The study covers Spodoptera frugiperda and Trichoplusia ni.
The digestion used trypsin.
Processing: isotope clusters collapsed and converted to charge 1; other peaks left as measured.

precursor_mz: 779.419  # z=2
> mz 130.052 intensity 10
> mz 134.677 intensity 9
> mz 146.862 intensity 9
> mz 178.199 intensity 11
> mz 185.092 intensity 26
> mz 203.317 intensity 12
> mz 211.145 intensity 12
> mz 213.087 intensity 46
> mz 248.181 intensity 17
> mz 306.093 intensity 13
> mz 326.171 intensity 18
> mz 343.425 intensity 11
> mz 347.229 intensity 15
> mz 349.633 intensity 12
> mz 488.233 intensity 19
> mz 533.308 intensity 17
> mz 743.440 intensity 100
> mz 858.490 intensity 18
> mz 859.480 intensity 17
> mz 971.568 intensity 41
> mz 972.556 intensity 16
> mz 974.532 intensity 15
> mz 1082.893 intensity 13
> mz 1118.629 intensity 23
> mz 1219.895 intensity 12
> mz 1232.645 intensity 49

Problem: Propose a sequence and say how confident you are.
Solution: {"DPLNFLDPLWSLK": "99%"}

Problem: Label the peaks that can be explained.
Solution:
347.229 y3
533.308 y4
743.440 y6
971.568 y8
1118.629 y9
1232.645 y10
213.087 b2
326.171 b3
185.092 a2
211.145 internal-PL

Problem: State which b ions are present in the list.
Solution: b2 and b3.

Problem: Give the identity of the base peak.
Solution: The peak at m/z 743.440 is the ion y6, which here means the last 6 residues (PLWSLK), charge 1+.

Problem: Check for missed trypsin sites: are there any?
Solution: None.